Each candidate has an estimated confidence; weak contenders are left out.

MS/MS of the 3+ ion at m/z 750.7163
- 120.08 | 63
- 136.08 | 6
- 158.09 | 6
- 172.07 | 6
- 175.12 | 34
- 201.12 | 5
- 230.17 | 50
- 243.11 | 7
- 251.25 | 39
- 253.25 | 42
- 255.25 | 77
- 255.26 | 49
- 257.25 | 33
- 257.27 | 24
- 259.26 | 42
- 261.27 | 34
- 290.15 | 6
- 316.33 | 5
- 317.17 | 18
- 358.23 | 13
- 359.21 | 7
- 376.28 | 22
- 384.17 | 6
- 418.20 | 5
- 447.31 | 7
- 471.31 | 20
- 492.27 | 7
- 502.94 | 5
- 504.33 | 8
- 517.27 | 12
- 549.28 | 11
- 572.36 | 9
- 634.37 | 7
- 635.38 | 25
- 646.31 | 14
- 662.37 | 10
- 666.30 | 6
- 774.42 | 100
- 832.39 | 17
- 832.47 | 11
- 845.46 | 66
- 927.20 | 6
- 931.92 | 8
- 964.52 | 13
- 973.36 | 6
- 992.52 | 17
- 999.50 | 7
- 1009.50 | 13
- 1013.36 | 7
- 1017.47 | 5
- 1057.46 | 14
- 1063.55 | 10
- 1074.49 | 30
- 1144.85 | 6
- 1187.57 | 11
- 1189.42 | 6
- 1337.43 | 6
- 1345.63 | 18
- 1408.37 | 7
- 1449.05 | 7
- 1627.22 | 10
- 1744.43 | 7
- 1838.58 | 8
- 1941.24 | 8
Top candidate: (tmt)-QITSDAFALGNAWQ(deam)VQDR
Conf.: confident
Could also be: none
Mods: a TMT 6/10/11-plex tag on the N-terminus and deamidation on Q14
Elemental formula: C96[13C]4H153N26[15N]O32
Monoisotopic mass: 2249.1280 Da
Precursor mass error: -0.4 ppm
Explained intensity: 45%
Bond coverage: 15 of 17
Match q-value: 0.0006
Observed mass: 2249.127 Da
Residues whose order the peaks leave open: S4-D5, N11-A12
Identified fragments:
m/z 774.42: b5
m/z 845.46: b6
m/z 120.08: imm(F)
m/z 230.17: tag ion
m/z 175.12: y1
m/z 1074.49: y9
m/z 471.31: b2
m/z 832.39: y6
m/z 992.52: b7
m/z 646.31: y5
m/z 1057.46: y9-NH3
m/z 964.52: a7
m/z 358.23: b1
m/z 517.27: y4
m/z 1187.57: y10
m/z 1063.55: b8
m/z 572.36: b3
m/z 243.11: GNA internal
m/z 290.15: y2
m/z 158.09: y1-NH3
m/z 1017.47: y8
m/z 418.20: y3

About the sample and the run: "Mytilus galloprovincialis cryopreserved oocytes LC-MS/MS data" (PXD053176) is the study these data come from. The specimen is from Mytilus galloprovincialis. The sample: material: oocytes; multiplexed conditions: seawater control, DMSO 1.5 M, ethylene glycol 1.5 M, each cryoprotectant with flash freezing or monitored slow freezing; fraction: 4. Peptides were generated by digestion with trypsin. Instrument used: LTQ Orbitrap Elite.